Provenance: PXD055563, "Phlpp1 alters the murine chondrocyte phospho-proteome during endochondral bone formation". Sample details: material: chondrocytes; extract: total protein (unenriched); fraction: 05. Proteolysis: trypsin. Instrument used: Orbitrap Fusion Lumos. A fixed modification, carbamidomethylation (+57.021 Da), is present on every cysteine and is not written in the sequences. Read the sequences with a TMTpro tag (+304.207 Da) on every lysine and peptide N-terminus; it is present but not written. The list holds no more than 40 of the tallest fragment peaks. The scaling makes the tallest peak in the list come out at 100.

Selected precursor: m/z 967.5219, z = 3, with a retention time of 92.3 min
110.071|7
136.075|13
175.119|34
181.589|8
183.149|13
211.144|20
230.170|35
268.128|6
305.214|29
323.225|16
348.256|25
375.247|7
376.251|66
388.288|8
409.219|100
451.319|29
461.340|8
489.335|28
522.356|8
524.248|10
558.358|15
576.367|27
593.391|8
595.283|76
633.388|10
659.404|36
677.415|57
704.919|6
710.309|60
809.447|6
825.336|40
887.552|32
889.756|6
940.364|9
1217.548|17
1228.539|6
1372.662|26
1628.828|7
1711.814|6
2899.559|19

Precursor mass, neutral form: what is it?
The calculation (m/z − 1.00728) × 3 returns 2899.544 Da.

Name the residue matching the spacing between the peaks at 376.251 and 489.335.
The spacing of 113.084 matches leucine or isoleucine (L/I), whose residue mass is 113.084.

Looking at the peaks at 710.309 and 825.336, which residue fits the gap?
A difference of 115.027 is observed; it matches aspartate (D), residue mass 115.027.

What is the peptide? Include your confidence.
AISTPIITAQLDKDDDADYAR
Reliability: secure, 99%

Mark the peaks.
136.075: Y immonium
175.119: y1
183.149: PI-CO internal
211.144: PI internal
305.214: intact tag
348.256: a1
376.251: b1
409.219: y3
461.340: a2
489.335: b2
524.248: y4
558.358: b3-H2O
576.367: b3
595.283: y5
659.404: b4-H2O
677.415: b4
710.309: y6
825.336: y7
887.552: b6
940.364: y8
1372.662: y9
1711.814: y12-NH3

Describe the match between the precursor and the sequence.
Expected m/z 967.5214; deviation +0.5 ppm.

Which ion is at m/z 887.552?
That's b6 at m/z 887.552, in other words the first 6 residues (AISTPI), charge 1+.

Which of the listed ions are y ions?
y1, y3, y4, y5, y6, y7, y8 and y9.